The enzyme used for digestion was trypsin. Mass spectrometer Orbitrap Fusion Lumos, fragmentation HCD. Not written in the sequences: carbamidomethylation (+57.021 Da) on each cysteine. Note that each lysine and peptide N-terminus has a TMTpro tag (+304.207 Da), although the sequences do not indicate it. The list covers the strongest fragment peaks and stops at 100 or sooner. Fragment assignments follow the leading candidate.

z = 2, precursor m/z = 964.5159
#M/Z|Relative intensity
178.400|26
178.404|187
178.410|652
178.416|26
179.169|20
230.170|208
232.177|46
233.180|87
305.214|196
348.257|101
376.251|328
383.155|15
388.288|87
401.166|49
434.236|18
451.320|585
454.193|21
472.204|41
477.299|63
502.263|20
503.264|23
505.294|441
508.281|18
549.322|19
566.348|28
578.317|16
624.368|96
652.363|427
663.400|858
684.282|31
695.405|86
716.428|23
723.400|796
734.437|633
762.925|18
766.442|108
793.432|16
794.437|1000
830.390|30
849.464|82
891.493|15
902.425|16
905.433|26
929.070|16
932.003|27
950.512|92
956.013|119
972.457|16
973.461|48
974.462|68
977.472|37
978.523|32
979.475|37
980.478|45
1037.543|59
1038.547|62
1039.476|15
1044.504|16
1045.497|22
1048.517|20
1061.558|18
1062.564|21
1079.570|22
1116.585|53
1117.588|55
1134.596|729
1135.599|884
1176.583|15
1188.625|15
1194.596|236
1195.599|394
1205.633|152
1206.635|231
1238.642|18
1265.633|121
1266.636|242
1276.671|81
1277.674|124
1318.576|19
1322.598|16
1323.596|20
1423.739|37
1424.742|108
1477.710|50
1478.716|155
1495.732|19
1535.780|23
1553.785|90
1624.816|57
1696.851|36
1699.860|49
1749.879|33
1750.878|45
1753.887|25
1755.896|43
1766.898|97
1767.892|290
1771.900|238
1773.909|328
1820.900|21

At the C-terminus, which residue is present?
Lysine, written K.

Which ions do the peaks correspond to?
451.320 → y1
566.348 → y2
663.400 → y3
734.437 → y4
849.464 → y5
950.512 → y6
1037.543 → y7
1134.596 → y8
1205.633 → y9
1276.671 → y10
1423.739 → y11
376.251 → b1
505.294 → b2
652.363 → b3
723.400 → b4
794.437 → b5
891.493 → b6
978.523 → b7
1079.570 → b8
1194.596 → b9
1265.633 → b10
1477.710 → b12
549.322 → y2-NH3
716.428 → y4-H2O
1116.585 → y8-H2O
1061.558 → b8-H2O
1176.583 → b9-H2O
348.257 → a1
477.299 → a2
624.368 → a3
695.405 → a4
766.442 → a5
401.166 → PSTD internal
472.204 → PSTDA internal
305.214 → cleaved tag
1038.547 → y7 isotope
1062.564 → b8-H2O isotope
1117.588 → y8-H2O isotope
1135.599 → y8 isotope
1277.674 → y10 isotope

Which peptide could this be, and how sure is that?
AEFAAPSTDAPDK
Confidence: 99%
Next best: -

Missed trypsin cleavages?
Missed cleavages: none.

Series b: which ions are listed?
b1, b2, b3, b4, b5, b6, b7, b8, b9, b10 and b12.

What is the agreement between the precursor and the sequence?
The m/z should be 964.5165 in theory, so the error is -0.6 ppm.

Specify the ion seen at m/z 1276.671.
The signal at m/z 1276.671 is annotated y10: the last 10 residues (AAPSTDAPDK), charge 1+.